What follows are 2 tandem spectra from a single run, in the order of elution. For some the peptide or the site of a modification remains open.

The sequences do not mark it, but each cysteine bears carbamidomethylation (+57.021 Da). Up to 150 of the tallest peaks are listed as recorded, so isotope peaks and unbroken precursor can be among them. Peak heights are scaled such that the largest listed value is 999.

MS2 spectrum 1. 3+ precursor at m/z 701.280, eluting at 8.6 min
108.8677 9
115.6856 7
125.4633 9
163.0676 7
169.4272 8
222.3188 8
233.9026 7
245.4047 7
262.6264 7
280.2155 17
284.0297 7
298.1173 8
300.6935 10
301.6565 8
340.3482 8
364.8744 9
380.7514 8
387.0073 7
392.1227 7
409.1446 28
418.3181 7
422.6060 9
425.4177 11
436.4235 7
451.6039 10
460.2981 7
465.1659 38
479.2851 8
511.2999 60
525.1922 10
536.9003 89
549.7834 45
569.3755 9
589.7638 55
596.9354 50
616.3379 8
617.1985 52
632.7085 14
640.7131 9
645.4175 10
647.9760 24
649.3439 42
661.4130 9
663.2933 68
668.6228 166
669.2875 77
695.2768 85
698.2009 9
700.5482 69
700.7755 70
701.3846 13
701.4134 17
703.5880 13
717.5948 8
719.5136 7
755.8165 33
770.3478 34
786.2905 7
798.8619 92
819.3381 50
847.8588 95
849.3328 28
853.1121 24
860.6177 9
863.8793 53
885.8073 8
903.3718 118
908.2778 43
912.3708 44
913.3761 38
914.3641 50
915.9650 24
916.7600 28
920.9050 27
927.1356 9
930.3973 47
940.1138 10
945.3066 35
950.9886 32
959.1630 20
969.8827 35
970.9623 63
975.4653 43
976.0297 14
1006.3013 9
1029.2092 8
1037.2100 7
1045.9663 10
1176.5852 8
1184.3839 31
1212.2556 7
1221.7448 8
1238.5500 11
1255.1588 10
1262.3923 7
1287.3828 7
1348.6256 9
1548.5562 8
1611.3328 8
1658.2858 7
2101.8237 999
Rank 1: YDEGS(ph)GGSGDEGRDEAHKR
Confidence in the match: 50%
Close rivals: YDEGSGGS(ph)GDEGRDEAHKR 40%
Positional isomers that this scan does not fully resolve.
Protein's organism: Homo sapiens
Ion assignments for the leading candidate: 465.17 b4 | 511.30 y4 | 668.62 parent-H3PO4 3+ | 695.28 parent-H2O 3+ | 770.35 y15-H3PO4 2+ | 798.86 y16-H3PO4 2+ | 819.34 y15 2+ | 847.86 y16 2+ | 903.37 y17-H2O 2+ | 912.37 y17 2+ | 920.91 y18-H3PO4 2+ | 969.88 y18 2+ | 2101.82 parent

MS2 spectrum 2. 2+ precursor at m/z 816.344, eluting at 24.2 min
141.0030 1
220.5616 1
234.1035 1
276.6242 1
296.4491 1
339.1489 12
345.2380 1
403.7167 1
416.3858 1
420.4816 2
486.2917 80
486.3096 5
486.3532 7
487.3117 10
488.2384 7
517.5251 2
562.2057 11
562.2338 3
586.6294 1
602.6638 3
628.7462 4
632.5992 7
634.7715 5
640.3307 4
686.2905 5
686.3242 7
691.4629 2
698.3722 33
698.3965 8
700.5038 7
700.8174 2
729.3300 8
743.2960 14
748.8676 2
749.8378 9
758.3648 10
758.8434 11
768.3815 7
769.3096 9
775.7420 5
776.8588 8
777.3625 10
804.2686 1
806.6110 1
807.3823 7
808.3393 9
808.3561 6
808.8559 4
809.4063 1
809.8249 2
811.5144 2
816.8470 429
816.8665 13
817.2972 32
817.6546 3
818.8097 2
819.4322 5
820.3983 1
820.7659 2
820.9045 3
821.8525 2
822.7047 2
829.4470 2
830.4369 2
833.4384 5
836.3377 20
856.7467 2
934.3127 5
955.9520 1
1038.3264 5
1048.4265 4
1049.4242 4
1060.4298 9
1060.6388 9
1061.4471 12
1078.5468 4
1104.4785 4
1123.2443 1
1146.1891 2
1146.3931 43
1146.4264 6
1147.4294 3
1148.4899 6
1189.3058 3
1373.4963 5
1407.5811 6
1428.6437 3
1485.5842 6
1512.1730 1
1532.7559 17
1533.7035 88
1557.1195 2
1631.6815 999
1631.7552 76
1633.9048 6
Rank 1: RSCFESS(ph)PDPELK
Confidence in the match: 55%
Close rivals: RSCFES(ph)SPDPELK 20%; RS(ph)CFESSPDPELK 15%
Positional isomers that this scan does not fully resolve.
Protein's organism: Homo sapiens
Ion assignments for the leading candidate: 486.29 y4 | 698.37 y6 | 743.30 b12 2+ | 836.34 b7-H3PO4 | 934.31 b7 | 1048.43 b9-H3PO4 | 1049.42 b9-H3PO4 13C | 1146.39 b9 | 1485.58 b12 | 1631.68 parent

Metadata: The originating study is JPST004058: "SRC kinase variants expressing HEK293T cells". Sample: Homo sapiens. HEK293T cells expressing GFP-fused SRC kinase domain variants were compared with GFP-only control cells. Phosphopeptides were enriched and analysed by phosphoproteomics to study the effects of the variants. Recorded for this sample: strain: HEK293T; material: cell lysate; extract: TiO2 phosphopeptide enrichment. Cleaved with trypsin.